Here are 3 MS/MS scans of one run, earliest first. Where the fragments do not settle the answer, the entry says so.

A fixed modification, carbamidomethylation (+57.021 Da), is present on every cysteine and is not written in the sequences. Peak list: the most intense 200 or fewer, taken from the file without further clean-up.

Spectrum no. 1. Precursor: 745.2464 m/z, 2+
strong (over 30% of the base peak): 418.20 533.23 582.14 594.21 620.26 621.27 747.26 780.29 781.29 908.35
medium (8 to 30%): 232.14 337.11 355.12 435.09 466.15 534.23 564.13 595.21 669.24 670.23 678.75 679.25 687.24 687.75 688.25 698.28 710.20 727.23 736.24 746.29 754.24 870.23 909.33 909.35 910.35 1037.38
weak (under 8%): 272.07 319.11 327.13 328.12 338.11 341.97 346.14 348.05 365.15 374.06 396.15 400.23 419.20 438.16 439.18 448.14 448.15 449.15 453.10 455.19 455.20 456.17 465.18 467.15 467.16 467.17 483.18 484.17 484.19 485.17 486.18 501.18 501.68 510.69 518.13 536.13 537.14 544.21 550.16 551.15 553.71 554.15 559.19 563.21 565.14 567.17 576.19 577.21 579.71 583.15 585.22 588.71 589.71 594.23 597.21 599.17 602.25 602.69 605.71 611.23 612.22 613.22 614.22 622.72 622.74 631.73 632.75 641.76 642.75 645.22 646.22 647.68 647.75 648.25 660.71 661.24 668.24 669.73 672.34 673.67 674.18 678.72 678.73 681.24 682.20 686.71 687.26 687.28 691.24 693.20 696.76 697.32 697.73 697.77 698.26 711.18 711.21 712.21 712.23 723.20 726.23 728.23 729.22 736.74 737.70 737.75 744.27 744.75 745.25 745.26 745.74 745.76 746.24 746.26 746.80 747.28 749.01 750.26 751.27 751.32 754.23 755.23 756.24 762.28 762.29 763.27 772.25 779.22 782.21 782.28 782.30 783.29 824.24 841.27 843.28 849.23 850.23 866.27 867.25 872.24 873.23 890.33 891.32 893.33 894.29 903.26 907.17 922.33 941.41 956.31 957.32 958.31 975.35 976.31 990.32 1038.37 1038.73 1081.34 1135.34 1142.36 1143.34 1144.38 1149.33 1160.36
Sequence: (-17.03)-QSSS(+79.97)EQCSDGEGR, low, 50%; else (-17.03)-QS(+79.97)SSEQCSDGEGR, very low, 25%; else (-17.03)-QSS(+79.97)SEQCSDGEGR, very low, 20%
The site of the modification is ambiguous.
Taxon: Homo sapiens
Peak annotations (best match):
* 232.14 = y2+
* 355.12 = b4-H3PO4+
* 418.20 = y4+
* 419.20 = y4+ 13C
* 435.09 = b4-H2O+
* 453.10 = b4+
* 484.17 = b5-H3PO4+
* 485.17 = b5-H3PO4+ 13C
* 533.23 = y5+
* 534.23 = y5+ 13C
* 553.71 = y10-H3PO4++
* 554.15 = a5+
* 564.13 = b5-H2O+
* 582.14 = b5+
* 583.15 = b5+ 13C
* 597.21 = y11-H3PO4++
* 602.25 = y6-H2O+
* 602.69 = y10++
* 612.22 = b6-H3PO4+
* 613.22 = b6-H3PO4+ 13C
* 614.22 = b6-H3PO4+ 13C2
* 620.26 = y6+
* 621.27 = y6+ 13C
* 646.22 = y11++
* 710.20 = b6+
* 711.21 = b6+ 13C
* 736.24 = precursor-H2O++
* 736.74 = precursor-H2O++ 13C
* 745.25 = precursor++
* 745.74 = precursor++ 13C
* 746.24 = precursor++ 13C2
* 762.28 = y7-H2O+
* 763.27 = y7-H2O+ 13C
* 772.25 = b7-H3PO4+
* 780.29 = y7+
* 781.29 = y7+ 13C
* 782.30 = y7+ 13C2
* 870.23 = b7+
* 890.33 = y8-H2O+
* 891.32 = y8-NH3+
* 908.35 = y8+
* 909.35 = y8+ 13C
* 910.35 = y8+ 13C2
* 1037.38 = y9+
* 1160.36 = b11-H3PO4+

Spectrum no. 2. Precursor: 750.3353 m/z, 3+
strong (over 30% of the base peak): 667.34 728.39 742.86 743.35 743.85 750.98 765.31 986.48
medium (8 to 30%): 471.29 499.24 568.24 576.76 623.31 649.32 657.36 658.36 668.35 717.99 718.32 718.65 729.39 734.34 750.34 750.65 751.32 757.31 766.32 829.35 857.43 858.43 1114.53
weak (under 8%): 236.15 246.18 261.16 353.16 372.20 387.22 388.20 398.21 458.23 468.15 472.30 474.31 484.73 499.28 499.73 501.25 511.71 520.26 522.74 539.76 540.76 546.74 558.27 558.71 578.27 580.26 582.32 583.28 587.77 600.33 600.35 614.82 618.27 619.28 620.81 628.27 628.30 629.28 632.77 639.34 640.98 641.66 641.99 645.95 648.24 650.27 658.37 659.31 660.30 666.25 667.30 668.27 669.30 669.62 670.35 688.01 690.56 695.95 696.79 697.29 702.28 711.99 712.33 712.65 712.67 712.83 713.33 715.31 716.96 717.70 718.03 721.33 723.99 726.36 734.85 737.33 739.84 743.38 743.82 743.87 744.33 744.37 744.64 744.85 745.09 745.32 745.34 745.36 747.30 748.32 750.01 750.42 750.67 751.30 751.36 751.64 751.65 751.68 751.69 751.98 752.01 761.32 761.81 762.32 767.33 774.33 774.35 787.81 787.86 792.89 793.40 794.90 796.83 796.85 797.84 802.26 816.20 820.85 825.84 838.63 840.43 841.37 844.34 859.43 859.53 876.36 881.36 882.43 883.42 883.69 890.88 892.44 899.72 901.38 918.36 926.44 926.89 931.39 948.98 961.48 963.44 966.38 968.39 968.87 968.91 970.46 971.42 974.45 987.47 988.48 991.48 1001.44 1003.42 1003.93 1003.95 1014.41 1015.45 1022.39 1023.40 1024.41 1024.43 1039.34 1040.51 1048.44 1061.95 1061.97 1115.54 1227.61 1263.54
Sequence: DGKS(+79.97)PTVPCLQEEAGEPLGGK, very high, 99%
PTMs: phosphorylation on S4
Elemental formula: C91H150N25O37PS
Cleavages seen: 12 of 20
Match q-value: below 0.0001
Taxon: Homo sapiens
Peak annotations:
* 236.15 = y5++
* 261.16 = y3+
* 468.15 = b4+
* 471.29 = y5+
* 472.30 = y5+ 13C
* 484.73 = y10-H2O++
* 568.24 = b10++
* 582.32 = y6-H2O+
* 583.28 = b11-H3PO4++
* 600.33 = y6+
* 639.34 = y7-H2O+
* 648.24 = b6-H2O+
* 657.36 = y7+
* 658.36 = y7+ 13C
* 666.25 = b6+
* 667.34 = b7-H3PO4+
* 668.35 = int(PTVPCL)
* 696.79 = b12++
* 697.29 = b12++ 13C
* 728.39 = y8+
* 729.39 = y8+ 13C
* 734.34 = y14-NH3++
* 734.85 = y14-NH3++ 13C
* 742.86 = y14++
* 743.35 = y14++ 13C
* 743.85 = y14++ 13C2
* 744.33 = precursor-H2O+++
* 747.30 = b7-H2O+
* 750.34 = precursor+++
* 750.67 = precursor+++ 13C
* 757.31 = int(PCLQEE)
* 761.32 = b13++
* 765.31 = b7+
* 766.32 = b7+ 13C
* 767.33 = b7+ 13C2
* 796.83 = b14++
* 844.34 = b8-H2O+
* 857.43 = y9+
* 858.43 = y9+ 13C
* 859.43 = y9+ 13C2
* 881.36 = b16-NH3++
* 882.43 = y17-H2O++
* 974.45 = b19-H3PO4++
* 986.48 = y10+
* 987.47 = y10+ 13C
* 988.48 = y10+ 13C2
* 1022.39 = b9+
* 1023.40 = b9+ 13C
* 1024.41 = b9+ 13C2
* 1114.53 = y11+
* 1115.54 = y11+ 13C
* 1227.61 = y12+
* 1263.54 = b11+

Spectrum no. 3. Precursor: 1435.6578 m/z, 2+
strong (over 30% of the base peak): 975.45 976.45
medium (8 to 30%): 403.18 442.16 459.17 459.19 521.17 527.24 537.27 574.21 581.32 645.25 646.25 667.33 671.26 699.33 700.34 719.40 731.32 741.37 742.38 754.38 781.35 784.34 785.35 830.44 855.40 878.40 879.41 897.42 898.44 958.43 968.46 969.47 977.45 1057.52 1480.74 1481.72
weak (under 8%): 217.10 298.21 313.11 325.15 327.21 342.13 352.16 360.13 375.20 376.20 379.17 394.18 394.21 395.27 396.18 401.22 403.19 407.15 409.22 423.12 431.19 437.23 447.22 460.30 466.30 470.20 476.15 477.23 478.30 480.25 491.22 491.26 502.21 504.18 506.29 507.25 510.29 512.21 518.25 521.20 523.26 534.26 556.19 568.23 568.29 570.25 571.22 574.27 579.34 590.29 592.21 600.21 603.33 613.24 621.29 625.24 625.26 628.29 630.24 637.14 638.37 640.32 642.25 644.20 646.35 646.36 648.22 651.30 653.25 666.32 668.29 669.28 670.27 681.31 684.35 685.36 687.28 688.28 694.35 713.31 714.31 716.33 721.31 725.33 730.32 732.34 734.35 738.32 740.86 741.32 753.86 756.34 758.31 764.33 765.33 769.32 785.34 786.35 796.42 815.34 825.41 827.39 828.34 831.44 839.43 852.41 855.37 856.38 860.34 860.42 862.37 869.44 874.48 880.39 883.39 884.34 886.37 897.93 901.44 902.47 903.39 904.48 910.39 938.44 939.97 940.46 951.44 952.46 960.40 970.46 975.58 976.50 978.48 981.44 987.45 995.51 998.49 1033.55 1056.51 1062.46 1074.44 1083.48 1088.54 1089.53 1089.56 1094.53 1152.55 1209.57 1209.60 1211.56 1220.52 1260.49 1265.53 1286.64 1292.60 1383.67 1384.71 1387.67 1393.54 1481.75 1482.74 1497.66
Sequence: AGSNEDPILAPSGT(+79.97)PPPTIPPDETFGGR, low, 60%; else AGSNEDPILAPS(+79.97)GTPPPTIPPDETFGGR, very low, 25%
The site of the modification is ambiguous.
Taxon: Homo sapiens
Peak annotations (best match):
* 298.21 = int(ILA)
* 313.11 = b4-NH3+
* 342.13 = int(EDP)
* 395.27 = int(PILA)
* 431.19 = a5+
* 442.16 = b5-NH3+
* 459.19 = b5+
* 537.27 = y5+
* 556.19 = b6-H2O+
* 574.21 = b6+
* 653.25 = b7-H2O+
* 666.32 = y6+
* 671.26 = b7+
* 740.86 = y14++
* 756.34 = a8+
* 764.33 = y7-NH3+
* 781.35 = y7+
* 784.34 = b8+
* 785.34 = b8+ 13C
* 878.40 = y8+
* 880.39 = b9-NH3+
* 897.42 = b9+
* 903.39 = y17++
* 951.44 = b10-NH3+
* 958.43 = y9-NH3+
* 968.46 = b10+
* 969.47 = b10+ 13C
* 975.45 = y9+
* 987.45 = y19++
* 1088.54 = y10+
* 1152.55 = b12+
* 1209.57 = b13+
* 1286.64 = y12+
* 1292.60 = b14-H3PO4+
* 1383.67 = y13+
* 1480.74 = y14+
* 1481.75 = y14+ 13C

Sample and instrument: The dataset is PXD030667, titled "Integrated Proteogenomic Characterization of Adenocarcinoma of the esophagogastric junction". Organism: Homo sapiens. For digestion, trypsin was used. Instrument: autoflex.